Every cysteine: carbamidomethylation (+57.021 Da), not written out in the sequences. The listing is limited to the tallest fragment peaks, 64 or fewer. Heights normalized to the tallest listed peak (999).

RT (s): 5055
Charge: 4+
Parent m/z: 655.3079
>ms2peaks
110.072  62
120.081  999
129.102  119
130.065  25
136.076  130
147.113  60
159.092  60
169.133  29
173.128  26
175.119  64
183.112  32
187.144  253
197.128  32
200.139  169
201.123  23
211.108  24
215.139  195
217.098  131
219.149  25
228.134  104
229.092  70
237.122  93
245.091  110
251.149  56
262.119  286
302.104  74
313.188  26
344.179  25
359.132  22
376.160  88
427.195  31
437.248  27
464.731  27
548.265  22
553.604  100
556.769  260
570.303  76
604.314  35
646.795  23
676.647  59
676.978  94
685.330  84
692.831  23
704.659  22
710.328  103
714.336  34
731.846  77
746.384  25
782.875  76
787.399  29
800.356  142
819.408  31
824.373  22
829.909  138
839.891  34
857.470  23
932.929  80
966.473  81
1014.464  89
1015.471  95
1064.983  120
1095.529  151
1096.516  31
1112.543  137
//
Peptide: FNNLTYWNHDSLPSKDDTFFR at M+1 [90%]
PTMs: none
Formula: C120H165N31O36
Theoretical neutral mass: 2616.2034 Da
Explained intensity: 77%
Observed mass: 2617.202 Da (M+1 peak)
Fragment annotation:
- y1, 175.119
- y4, 570.303
- y5, 685.330
- y6, 800.356
- y7 2+, 464.731
- y8, 1015.471
- y9, 1112.543
- y9 2+, 556.769
- y12 2+, 714.336
- y13 2+, 782.875
- y14 2+, 839.891
- y15 2+, 932.929
- y16 2+, 1014.464
- y16 3+, 676.647
- y17 2+, 1064.983
- y17 3+, 710.328
- b2, 262.119
- b3, 376.160
- y9-NH3, 1095.529
- y9-NH3 2+, 548.265
- y10-H2O 2+, 604.314
- b2-NH3, 245.091
- b3-NH3, 359.132
- internal SL-CO, 173.128
- internal SL-H2O, 183.112
- internal LT-CO, 187.144
- internal LT-H2O, 197.128
- internal NL-CO, 200.139
- internal SL, 201.123
- internal LT, 215.139
- internal NL, 228.134
- internal NN, 229.092
- internal PSK, 313.188
- imm. H, 110.072
- imm. F, 120.081
- imm. Y, 136.076
- imm. W, 159.092
- y16 3+ iso1, 676.978

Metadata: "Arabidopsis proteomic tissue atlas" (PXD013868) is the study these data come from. The biological source of the sample is Arabidopsis thaliana. Experimental condition: strain: Columbia-0; genotype: wild type. Cleavage enzyme: trypsin. Mass spectrometer: Q Exactive HF. Fragmentation method: HCD.